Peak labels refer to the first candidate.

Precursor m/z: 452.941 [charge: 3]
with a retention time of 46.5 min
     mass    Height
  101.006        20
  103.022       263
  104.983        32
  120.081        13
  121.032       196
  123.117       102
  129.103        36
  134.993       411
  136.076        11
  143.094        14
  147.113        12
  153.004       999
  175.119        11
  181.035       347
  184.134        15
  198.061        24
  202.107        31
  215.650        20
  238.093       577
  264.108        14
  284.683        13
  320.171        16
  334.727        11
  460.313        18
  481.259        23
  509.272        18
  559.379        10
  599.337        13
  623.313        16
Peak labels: [(147.113, "y1"), (460.313, "y4"), (559.379, "y5"), (599.337, "b5"), (129.103, "y1-18")]
Assignment: KVLEEAGAVVTLK (confidence 90%)
Modifications: none
Chemical formula: C61H109N15O19
Calculated monoisotopic mass: 1355.8024 Da
Cleavages seen: 4 of 12
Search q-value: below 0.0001
From protein: Large ribosomal subunit protein bL12c (rpl12, D1J716)
Residues: 118-130
Measured neutral mass: 1355.801 Da

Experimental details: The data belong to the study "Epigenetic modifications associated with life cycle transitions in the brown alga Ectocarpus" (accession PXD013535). Sample from Ectocarpus siliculosus. The sample: strain: Ec32; material: histones from isolated nuclei; extract: acid-extracted histones, SDS-PAGE gel band, protease digest. The protein sample was treated with trypsin for digestion. MS instrument: Q Exactive HF-X | fragmentation: HCD.